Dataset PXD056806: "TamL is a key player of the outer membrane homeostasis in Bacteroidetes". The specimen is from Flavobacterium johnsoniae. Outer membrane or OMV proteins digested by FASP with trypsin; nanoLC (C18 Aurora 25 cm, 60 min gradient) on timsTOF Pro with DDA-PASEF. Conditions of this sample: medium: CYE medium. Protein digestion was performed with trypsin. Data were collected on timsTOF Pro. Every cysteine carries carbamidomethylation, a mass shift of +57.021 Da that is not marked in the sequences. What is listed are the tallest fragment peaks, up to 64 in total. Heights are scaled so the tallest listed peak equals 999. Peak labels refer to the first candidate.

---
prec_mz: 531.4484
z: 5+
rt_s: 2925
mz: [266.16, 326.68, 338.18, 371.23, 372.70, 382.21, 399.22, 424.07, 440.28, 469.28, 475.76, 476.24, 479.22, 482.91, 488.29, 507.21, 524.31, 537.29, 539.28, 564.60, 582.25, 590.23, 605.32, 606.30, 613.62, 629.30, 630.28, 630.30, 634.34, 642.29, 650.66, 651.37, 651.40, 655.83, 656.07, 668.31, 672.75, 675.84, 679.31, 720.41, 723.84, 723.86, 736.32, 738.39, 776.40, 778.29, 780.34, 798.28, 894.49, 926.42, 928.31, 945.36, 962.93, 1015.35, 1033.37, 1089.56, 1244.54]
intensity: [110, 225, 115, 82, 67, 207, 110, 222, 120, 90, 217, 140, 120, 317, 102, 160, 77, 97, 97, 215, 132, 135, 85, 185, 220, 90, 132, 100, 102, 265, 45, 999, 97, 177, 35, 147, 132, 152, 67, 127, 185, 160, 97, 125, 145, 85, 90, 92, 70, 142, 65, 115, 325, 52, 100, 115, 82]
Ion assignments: 371.23 = a4, 399.22 = b4, 440.28 = y3, 475.76 = y8^2+, 482.91 = y12^3+, 537.29 = y4-17, 630.30 = b6, 634.34 = y5-17, 642.29 = y16^3+, 651.37 = y5, 723.86 = y12^2+, 962.93 = y16^2+
Match: LLGDACVSFDEHCAQGIEPNHKR, 90%
Calculated mass: 2652.2173 Da | Matched intensity: 35% | Backbone bonds with an ion: 7 of 22 | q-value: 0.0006 | Taxon: Flavobacterium johnsoniae | Observed mass: 2652.206 Da | Residues whose order the peaks leave open: L1-D4, A5-C6, S8-E11, H12-Q15, G16-E18, P19-N20, H21-R23